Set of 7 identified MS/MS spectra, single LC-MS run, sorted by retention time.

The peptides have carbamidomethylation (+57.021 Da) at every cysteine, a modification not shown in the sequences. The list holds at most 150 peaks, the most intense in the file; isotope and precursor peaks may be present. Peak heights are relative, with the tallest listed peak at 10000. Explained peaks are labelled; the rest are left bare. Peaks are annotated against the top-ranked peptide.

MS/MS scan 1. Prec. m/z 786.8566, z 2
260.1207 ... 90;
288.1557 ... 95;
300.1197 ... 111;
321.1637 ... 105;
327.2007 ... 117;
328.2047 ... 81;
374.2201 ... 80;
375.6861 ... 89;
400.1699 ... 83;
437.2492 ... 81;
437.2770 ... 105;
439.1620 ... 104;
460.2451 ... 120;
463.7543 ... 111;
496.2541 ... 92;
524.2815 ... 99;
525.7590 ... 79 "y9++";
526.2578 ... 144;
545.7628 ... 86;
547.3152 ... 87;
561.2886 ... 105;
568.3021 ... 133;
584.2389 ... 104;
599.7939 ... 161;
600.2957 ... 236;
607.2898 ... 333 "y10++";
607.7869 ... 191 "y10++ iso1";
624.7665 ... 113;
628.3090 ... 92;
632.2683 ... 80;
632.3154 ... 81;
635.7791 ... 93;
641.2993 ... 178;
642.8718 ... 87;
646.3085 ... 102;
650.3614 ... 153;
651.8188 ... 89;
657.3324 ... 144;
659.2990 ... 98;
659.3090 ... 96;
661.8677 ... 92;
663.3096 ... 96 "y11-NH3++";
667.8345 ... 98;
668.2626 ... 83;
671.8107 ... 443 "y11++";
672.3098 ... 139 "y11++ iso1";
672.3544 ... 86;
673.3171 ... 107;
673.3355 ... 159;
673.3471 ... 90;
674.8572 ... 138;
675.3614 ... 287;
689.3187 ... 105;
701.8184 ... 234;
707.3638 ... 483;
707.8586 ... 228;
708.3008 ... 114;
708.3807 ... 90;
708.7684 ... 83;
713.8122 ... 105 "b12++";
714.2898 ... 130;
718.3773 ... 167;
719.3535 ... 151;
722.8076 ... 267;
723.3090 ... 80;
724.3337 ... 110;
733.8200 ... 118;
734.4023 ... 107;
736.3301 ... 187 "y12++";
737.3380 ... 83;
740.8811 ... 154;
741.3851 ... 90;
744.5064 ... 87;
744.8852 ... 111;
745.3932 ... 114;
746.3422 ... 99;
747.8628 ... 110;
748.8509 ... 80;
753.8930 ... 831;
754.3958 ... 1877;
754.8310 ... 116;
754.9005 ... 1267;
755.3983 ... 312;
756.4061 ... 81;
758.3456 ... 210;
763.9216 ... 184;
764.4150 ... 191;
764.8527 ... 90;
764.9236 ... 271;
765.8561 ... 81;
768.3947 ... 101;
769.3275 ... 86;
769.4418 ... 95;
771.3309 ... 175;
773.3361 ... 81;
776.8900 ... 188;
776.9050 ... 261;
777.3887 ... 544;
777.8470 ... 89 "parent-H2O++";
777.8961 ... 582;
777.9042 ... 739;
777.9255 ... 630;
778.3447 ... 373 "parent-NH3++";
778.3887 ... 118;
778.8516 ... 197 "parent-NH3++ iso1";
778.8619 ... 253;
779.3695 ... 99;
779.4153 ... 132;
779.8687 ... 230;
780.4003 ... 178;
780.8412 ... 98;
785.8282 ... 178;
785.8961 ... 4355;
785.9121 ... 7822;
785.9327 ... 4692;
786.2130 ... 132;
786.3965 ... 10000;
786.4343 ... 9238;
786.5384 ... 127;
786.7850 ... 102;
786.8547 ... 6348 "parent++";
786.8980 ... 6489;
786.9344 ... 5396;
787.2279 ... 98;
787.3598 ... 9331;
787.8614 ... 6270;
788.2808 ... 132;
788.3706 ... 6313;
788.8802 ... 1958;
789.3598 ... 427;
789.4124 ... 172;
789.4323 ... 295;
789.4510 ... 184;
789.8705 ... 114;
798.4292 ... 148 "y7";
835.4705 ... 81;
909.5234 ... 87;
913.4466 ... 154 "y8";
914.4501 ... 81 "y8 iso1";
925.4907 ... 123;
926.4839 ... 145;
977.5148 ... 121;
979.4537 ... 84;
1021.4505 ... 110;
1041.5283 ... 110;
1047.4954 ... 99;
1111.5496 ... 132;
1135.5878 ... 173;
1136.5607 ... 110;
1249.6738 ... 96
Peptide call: TEEYHDFRGYAGK (prob. 90%)
Stretches of unproven order: F7-G12

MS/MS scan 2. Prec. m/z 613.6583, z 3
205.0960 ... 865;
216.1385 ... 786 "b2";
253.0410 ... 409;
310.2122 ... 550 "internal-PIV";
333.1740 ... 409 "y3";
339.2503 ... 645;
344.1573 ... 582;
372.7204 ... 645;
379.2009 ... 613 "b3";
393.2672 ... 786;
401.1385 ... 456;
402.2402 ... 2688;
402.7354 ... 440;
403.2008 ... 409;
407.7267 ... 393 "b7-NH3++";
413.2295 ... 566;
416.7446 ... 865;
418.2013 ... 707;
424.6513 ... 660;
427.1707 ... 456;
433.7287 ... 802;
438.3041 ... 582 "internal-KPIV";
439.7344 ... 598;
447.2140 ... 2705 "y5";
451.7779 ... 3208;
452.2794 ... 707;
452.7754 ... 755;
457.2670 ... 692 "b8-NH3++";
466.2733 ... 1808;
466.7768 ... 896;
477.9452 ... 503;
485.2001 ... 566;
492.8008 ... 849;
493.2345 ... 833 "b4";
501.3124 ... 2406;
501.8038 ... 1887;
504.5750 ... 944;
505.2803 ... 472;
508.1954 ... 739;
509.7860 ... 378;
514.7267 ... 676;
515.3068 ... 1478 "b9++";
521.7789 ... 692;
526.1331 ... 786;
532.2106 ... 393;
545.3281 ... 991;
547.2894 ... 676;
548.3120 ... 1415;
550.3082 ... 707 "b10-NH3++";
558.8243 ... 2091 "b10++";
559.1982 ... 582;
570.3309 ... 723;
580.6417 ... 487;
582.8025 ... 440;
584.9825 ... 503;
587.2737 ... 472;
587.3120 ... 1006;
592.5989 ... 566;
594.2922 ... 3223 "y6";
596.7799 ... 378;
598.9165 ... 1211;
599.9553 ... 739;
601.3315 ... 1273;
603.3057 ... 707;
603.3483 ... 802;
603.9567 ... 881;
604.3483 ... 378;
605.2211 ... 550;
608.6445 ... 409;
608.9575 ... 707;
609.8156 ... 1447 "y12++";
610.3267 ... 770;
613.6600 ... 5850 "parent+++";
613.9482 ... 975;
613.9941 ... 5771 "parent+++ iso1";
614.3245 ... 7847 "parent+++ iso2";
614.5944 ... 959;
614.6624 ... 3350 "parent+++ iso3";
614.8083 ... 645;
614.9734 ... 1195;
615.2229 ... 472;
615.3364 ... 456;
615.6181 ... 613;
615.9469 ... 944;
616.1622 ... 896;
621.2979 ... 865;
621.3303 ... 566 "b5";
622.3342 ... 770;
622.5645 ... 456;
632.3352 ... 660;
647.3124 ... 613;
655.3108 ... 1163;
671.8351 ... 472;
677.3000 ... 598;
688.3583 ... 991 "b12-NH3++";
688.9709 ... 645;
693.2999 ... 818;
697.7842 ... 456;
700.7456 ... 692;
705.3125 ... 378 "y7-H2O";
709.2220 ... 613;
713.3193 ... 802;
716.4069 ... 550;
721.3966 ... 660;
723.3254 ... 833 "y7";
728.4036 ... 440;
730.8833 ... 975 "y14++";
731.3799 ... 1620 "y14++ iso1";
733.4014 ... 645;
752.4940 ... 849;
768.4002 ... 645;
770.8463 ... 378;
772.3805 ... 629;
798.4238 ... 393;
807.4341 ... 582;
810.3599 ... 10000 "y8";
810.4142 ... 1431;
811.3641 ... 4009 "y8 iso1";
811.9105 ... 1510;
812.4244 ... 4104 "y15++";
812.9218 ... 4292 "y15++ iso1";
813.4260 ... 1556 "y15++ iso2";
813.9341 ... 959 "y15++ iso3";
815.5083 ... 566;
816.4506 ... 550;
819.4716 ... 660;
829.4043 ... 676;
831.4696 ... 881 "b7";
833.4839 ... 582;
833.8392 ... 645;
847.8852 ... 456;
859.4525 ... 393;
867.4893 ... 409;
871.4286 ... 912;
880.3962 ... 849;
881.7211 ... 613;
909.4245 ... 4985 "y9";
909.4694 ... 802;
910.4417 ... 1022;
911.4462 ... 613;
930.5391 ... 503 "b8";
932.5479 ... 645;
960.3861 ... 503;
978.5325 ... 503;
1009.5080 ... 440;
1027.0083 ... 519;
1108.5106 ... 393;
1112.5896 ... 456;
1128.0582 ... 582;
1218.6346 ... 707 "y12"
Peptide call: SKYNKPIVVSEFGGDAK (prob. 99%)
Stretches of unproven order: S1-K2, P6-I7, D15-K17

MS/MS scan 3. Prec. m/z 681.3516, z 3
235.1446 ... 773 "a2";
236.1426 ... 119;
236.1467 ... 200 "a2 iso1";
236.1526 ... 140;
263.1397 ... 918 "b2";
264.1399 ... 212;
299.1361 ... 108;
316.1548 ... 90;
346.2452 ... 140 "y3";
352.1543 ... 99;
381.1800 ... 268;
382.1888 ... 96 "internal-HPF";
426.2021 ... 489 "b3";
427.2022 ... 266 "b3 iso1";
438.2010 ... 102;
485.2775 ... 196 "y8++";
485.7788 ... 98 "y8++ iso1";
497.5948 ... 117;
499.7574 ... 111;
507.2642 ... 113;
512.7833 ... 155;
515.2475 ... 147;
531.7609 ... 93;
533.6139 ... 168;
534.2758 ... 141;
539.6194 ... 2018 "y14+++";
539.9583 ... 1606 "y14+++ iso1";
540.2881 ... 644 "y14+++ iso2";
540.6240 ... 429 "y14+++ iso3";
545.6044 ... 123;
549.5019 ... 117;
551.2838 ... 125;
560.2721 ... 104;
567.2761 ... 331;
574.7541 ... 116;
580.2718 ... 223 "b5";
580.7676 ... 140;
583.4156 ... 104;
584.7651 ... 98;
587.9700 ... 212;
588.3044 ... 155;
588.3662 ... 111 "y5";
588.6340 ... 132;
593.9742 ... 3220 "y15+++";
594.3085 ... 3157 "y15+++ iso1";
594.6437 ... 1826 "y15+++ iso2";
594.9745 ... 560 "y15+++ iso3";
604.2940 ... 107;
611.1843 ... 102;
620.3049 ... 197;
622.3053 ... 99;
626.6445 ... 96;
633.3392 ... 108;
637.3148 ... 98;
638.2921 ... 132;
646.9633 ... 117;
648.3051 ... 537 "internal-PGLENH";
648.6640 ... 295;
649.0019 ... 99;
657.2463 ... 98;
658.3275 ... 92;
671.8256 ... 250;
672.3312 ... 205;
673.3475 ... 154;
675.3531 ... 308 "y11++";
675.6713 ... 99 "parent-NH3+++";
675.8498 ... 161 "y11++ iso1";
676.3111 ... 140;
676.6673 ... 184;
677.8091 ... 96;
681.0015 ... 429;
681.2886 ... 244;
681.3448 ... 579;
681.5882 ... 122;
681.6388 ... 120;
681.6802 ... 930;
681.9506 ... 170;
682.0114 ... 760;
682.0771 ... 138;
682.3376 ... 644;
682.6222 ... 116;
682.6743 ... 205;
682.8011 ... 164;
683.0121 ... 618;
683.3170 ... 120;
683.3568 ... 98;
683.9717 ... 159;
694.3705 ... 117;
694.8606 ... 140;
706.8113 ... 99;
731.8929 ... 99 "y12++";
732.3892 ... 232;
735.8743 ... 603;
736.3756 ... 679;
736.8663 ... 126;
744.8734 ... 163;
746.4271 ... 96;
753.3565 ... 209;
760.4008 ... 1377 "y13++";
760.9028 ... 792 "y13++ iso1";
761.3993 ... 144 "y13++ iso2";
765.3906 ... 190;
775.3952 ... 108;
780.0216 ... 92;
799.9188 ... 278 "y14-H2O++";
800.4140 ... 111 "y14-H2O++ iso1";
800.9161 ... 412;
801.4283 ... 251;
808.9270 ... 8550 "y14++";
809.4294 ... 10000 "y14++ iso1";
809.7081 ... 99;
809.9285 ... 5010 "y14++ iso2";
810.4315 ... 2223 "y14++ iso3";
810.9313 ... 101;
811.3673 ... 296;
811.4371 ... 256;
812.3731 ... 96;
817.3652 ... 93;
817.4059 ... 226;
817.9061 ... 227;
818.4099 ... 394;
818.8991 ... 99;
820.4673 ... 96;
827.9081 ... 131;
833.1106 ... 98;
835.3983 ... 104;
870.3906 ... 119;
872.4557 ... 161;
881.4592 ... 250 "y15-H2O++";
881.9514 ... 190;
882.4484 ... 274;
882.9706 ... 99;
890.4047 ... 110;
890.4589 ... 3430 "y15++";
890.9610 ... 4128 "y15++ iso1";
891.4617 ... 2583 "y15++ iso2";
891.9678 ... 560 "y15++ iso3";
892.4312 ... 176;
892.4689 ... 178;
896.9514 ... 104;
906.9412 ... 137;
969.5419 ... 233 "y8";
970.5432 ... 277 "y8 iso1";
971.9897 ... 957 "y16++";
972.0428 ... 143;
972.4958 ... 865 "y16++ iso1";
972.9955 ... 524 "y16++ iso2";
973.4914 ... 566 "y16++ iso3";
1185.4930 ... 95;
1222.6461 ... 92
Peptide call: VYYPGLENHPFHEIAKK (prob. 99%)
Source protein: Cystathionine gamma-lyase (NU08_1694, A0A444W0Z2); Stretches of unproven order: E7-H9, P10-H12, E13-I14, A15-K17

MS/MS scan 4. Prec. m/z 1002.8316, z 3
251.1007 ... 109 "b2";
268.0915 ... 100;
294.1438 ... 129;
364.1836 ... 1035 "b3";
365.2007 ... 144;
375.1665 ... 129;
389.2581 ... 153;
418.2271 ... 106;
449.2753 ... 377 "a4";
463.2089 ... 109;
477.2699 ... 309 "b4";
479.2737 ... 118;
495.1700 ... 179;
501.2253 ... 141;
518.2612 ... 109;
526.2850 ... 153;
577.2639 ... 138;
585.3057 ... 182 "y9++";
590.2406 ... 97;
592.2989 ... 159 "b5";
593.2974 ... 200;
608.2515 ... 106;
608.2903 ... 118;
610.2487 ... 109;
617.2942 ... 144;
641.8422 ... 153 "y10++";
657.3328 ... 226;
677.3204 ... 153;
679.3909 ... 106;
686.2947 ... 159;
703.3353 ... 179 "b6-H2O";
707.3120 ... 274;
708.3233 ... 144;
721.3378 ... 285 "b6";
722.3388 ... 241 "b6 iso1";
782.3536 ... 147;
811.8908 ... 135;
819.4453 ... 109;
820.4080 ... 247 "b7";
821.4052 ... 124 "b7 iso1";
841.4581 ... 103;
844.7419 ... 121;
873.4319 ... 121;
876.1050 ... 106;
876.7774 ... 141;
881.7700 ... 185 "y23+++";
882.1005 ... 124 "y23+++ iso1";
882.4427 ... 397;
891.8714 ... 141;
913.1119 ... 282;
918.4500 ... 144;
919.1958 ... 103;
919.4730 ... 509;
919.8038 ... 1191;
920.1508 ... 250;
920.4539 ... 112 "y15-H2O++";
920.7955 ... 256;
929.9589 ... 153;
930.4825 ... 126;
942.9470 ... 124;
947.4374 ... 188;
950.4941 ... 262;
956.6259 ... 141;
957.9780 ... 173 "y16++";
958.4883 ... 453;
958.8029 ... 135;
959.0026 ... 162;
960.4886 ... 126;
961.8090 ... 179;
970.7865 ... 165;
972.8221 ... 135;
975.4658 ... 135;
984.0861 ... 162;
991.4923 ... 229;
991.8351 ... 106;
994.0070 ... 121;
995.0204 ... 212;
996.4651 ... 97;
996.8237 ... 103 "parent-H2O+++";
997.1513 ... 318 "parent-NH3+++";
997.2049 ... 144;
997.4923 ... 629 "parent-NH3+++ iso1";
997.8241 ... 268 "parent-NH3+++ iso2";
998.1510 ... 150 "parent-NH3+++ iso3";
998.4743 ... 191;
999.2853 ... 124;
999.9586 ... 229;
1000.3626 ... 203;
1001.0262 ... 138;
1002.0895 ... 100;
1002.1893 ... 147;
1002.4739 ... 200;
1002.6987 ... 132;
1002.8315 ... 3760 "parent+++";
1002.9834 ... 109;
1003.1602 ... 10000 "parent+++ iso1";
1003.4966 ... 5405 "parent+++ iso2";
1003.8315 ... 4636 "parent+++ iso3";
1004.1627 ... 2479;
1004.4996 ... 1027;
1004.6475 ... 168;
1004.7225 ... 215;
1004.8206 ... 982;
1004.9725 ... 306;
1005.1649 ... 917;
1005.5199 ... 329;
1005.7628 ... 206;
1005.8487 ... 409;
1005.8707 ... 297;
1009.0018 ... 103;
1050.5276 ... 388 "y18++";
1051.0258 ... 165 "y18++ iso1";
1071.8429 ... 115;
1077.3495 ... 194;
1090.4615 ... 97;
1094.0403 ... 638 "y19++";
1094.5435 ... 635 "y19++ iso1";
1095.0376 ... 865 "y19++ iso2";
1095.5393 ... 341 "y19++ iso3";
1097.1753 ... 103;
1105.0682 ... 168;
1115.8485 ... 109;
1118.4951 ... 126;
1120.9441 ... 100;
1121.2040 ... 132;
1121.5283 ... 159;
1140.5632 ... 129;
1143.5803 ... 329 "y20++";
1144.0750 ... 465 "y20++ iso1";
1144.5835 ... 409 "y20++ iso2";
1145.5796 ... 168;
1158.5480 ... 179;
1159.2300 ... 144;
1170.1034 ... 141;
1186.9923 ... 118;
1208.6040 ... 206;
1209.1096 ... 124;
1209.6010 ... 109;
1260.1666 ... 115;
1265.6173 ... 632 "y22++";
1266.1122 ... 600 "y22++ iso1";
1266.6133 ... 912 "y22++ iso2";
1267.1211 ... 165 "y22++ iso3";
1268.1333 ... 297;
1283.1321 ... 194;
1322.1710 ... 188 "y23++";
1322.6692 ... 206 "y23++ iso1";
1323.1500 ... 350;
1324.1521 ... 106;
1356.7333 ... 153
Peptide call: SYLIDEVSNAGLEDAFIQHTNWDIKK (prob. 90%)
Stretches of unproven order: S1-Y2, N9-A10, G11-F16, Q18-K26

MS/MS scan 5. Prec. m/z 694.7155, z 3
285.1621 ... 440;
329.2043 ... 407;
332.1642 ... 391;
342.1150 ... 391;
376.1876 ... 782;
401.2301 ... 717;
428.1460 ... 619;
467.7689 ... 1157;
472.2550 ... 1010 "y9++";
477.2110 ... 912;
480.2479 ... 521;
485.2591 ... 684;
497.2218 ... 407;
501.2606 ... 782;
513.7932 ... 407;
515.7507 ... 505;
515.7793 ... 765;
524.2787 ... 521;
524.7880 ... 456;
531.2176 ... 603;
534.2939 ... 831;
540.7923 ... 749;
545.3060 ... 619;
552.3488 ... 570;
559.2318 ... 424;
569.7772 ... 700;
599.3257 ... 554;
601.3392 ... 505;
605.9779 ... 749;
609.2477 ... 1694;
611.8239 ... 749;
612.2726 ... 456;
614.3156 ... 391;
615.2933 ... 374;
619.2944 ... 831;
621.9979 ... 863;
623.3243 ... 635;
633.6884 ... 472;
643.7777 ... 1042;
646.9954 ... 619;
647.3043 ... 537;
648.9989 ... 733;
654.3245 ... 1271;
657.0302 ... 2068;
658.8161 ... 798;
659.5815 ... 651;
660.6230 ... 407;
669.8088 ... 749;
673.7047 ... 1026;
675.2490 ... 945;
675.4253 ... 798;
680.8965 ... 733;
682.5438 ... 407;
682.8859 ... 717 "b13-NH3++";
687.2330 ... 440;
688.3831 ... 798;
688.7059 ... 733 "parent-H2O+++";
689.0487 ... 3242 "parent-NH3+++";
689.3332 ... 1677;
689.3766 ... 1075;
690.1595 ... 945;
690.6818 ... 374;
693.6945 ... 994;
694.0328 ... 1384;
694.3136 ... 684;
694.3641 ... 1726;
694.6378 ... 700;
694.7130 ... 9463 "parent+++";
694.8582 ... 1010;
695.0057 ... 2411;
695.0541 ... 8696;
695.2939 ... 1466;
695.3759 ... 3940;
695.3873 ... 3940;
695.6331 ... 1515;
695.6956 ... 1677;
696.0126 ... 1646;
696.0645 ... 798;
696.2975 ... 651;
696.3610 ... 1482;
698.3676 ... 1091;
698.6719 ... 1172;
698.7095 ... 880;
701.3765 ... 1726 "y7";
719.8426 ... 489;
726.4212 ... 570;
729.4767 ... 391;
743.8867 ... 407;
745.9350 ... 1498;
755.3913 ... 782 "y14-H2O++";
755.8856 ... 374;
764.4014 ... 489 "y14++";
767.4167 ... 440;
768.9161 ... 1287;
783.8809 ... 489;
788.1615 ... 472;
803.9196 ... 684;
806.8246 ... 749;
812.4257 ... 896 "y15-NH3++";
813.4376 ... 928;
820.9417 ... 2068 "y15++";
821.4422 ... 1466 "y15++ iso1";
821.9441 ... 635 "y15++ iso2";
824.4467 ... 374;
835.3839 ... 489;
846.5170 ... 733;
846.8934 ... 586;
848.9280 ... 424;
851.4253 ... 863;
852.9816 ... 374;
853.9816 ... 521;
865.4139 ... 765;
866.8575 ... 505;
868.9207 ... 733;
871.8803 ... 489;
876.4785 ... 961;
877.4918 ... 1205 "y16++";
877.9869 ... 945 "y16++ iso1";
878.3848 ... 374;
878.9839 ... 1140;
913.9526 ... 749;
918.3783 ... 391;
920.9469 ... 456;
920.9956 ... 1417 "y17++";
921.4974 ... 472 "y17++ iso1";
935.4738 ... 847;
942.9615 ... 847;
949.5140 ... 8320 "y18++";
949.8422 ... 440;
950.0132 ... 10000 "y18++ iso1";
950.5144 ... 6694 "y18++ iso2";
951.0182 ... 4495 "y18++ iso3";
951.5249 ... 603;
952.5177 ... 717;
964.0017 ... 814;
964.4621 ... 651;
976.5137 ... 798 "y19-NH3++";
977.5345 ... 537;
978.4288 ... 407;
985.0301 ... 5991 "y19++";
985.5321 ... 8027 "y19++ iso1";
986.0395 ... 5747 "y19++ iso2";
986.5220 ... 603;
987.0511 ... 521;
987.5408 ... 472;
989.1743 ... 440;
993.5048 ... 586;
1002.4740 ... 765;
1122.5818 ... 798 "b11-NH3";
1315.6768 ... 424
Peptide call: IAGSIIEDLINKNPAASLDK (prob. 90%)
Stretches of unproven order: E7-N11, K12-N13, P14-K20

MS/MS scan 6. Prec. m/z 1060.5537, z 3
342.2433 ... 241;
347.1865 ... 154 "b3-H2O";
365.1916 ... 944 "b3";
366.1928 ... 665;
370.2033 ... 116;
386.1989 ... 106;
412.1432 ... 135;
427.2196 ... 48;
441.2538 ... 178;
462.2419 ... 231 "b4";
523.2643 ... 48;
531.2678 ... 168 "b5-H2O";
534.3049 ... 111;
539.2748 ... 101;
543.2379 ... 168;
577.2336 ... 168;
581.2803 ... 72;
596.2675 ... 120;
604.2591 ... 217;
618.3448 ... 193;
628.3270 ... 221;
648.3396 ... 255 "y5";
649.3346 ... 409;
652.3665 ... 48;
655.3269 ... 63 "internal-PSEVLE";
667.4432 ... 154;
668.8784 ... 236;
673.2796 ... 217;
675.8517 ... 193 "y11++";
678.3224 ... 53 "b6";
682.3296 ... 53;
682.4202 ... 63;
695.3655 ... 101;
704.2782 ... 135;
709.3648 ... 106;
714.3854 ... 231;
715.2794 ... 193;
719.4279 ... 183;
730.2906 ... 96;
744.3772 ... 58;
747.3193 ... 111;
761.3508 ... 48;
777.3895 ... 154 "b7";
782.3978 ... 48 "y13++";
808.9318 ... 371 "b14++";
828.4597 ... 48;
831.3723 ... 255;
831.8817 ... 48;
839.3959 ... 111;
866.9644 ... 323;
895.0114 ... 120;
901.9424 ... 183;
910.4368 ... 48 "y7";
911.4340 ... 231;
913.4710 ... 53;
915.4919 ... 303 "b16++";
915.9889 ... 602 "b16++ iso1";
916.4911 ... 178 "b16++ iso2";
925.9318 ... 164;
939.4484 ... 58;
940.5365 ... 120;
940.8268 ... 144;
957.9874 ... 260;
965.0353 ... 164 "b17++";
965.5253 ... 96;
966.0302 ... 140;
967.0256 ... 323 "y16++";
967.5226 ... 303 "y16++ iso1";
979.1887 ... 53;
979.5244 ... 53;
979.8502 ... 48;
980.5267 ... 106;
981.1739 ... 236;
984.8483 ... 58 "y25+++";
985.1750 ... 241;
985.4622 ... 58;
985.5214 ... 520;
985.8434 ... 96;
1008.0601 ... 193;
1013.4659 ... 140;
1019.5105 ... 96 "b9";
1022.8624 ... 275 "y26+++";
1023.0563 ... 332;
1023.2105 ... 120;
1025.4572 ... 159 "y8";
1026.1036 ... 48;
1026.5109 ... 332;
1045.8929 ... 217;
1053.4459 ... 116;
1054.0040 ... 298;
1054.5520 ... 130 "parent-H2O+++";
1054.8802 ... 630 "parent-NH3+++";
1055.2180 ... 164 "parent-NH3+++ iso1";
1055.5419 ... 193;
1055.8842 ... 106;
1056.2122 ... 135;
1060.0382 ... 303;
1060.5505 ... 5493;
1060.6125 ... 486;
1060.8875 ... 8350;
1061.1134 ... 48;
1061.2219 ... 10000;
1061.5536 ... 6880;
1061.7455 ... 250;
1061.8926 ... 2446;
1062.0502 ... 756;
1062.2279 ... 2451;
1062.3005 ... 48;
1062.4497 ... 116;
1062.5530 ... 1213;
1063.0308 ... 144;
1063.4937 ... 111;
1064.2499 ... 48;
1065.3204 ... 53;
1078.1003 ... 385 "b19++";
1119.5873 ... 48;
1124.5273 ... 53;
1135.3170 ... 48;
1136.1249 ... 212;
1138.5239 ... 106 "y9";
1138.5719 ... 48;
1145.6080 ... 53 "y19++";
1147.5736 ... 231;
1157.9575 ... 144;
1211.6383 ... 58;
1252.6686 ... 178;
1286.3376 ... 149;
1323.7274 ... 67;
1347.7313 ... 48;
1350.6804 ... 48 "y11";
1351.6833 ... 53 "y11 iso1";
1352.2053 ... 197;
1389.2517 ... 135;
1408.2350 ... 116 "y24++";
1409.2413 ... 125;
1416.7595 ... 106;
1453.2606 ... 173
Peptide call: INHPSEVLELDQKLNVVILDFDDEKTR (prob. 99%)
Stretches of unproven order: S5-E6, L10-D11, Q12-L14, N15-V16, F21-D22, D23-R27

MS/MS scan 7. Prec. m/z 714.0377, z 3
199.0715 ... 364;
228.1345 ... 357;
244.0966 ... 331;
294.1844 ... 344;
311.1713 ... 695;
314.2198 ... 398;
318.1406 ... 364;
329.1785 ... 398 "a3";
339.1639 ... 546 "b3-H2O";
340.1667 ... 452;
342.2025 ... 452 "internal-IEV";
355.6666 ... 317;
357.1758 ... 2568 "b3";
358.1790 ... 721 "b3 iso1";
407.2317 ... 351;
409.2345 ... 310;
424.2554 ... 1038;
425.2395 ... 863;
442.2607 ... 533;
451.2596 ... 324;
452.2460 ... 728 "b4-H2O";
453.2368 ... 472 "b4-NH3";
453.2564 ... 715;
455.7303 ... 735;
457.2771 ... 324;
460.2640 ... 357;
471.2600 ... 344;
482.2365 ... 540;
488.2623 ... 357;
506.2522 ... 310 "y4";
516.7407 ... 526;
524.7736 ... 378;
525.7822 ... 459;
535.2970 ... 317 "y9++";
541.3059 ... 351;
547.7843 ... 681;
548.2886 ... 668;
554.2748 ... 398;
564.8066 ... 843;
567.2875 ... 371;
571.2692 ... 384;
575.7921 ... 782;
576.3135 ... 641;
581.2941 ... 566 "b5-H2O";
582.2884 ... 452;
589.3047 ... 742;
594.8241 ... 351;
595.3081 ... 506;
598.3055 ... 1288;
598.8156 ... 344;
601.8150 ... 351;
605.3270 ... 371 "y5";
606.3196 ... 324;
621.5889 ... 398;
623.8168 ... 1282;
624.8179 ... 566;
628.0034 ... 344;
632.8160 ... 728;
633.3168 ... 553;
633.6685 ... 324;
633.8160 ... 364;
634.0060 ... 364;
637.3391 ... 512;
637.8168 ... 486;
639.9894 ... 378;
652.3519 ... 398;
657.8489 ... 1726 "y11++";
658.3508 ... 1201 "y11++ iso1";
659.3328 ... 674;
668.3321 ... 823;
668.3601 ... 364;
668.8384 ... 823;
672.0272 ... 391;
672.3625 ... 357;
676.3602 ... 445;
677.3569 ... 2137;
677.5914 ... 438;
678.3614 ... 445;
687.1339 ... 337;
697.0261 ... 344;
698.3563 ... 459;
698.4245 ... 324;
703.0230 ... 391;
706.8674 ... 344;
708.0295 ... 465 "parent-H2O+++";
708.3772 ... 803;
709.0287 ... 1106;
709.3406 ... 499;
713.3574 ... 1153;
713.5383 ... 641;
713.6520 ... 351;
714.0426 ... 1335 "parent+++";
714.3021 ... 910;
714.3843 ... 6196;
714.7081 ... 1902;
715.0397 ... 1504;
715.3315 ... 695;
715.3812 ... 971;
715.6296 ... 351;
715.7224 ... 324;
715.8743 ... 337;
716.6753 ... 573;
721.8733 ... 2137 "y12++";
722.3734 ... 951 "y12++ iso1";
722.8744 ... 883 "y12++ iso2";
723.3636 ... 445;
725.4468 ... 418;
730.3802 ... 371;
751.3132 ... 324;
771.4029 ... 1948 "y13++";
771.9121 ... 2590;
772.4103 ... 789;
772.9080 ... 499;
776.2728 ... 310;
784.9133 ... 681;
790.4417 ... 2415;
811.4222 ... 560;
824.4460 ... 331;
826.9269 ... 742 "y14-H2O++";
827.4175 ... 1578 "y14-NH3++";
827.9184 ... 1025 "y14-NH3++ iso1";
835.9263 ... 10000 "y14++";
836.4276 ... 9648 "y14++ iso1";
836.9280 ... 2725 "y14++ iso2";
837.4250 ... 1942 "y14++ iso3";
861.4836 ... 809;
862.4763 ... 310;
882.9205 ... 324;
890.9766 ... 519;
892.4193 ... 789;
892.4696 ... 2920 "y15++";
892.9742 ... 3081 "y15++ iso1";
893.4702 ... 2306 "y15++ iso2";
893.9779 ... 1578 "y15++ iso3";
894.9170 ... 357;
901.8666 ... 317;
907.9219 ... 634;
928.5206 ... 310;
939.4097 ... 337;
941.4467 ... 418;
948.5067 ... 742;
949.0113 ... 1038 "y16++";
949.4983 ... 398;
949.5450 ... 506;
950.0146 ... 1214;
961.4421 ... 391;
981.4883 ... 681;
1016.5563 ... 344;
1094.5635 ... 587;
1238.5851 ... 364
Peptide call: ENLIEVQNMITHLVTETR (prob. 90%)
Stretches of unproven order: E1-N2, N8-M9, I10-L13, T15-R18

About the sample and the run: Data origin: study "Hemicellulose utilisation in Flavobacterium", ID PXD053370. Taxonomy: Flavobacterium sp. F52. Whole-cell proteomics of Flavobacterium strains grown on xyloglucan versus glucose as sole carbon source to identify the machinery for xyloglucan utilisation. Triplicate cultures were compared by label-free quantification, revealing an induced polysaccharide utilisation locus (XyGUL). The protein sample was treated with trypsin for digestion. Instrument = Orbitrap Fusion.